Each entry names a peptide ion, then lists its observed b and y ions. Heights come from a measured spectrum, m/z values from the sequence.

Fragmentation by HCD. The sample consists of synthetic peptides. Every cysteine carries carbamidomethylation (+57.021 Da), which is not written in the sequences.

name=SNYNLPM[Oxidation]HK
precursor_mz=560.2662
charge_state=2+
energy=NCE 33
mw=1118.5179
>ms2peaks
147.113 = 90 y1+
202.082 = 849 b2+
264.634 = 10 y4++
284.172 = 380 y2+
365.146 = 140 b3+
431.207 = 100 y3+
459.729 = 50 y7++
479.188 = 80 b4+
516.750 = 20 y8++
528.260 = 999 y4+
592.273 = 80 b5+
641.344 = 220 y5+
755.387 = 260 y6+
918.450 = 160 y7+
//

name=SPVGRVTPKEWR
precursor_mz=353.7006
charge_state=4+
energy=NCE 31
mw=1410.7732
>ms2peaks
175.119 = 350 y1+
185.092 = 80 b2+
309.672 = 30 y4++
349.203 = 30 b7++
358.198 = 260 y5++
361.198 = 889 y2+
376.881 = 350 y9+++
397.730 = 10 b8++
408.722 = 40 y6++
409.903 = 999 y10+++
413.228 = 20 b11+++
442.254 = 470 y11+++
490.241 = 739 y3+
497.283 = 20 b5+
536.307 = 30 y8++
564.817 = 689 y9++
596.352 = 10 b6+
614.352 = 779 y10++
618.336 = 250 y4+
619.338 = 90 b11++
697.399 = 10 b7+
715.389 = 220 y5+
816.436 = 20 y6+
915.505 = 30 y7+
//

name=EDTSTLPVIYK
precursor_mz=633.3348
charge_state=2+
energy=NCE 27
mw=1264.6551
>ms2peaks
147.113 = 480 y1+
245.077 = 380 b2+
310.176 = 250 y2+
346.124 = 110 b3+
423.260 = 110 y3+
619.381 = 999 y5+
732.465 = 380 y6+
833.513 = 390 y7+
920.545 = 410 y8+
1021.593 = 360 y9+
1119.557 = 100 b10+
//

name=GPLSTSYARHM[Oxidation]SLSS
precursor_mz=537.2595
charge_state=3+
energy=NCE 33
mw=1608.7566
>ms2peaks
106.050 = 170 y1+
155.081 = 999 b2+
193.082 = 270 y2+
268.166 = 120 b3+
306.166 = 10 y3+
355.198 = 60 b4+
393.198 = 20 y4+
452.719 = 10 y8++
534.251 = 50 y9++
535.773 = 30 b10++
540.233 = 20 y5+
577.767 = 120 y10++
609.290 = 70 b11++
628.290 = 210 y11++
652.806 = 70 b12++
671.806 = 649 y12++
677.292 = 40 y6+
709.348 = 30 b13++
728.348 = 480 y13++
752.864 = 20 b14++
833.393 = 20 y7+
904.431 = 60 y8+
1067.494 = 30 y9+
1154.526 = 40 y10+
1255.574 = 20 y11+
//

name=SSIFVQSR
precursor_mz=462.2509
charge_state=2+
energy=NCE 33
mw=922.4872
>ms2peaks
175.071 = 80 b2+
175.119 = 90 y1+
262.151 = 50 y2+
288.155 = 40 b3+
390.210 = 190 y3+
489.278 = 440 y4+
636.346 = 999 y5+
749.430 = 190 y6+
836.462 = 20 y7+
//

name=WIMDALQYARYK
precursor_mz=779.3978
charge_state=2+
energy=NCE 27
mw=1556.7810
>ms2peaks
147.113 = 60 y1+
300.171 = 629 b2+
310.176 = 110 y2+
431.211 = 90 b3+
466.277 = 140 y3+
506.782 = 50 y8++
537.314 = 180 y4+
546.238 = 130 b4+
564.296 = 40 y9++
617.275 = 130 b5+
624.813 = 40 b10++
629.816 = 649 y10++
686.358 = 240 y11++
700.378 = 320 y5+
706.345 = 20 b11++
730.359 = 80 b6+
828.436 = 410 y6+
858.418 = 40 b7+
941.520 = 320 y7+
1012.557 = 290 y8+
1021.481 = 20 b8+
1092.518 = 20 b9+
1127.584 = 360 y9+
1248.619 = 80 b10+
1258.625 = 999 y10+
1371.709 = 70 y11+
1411.683 = 40 b11+
//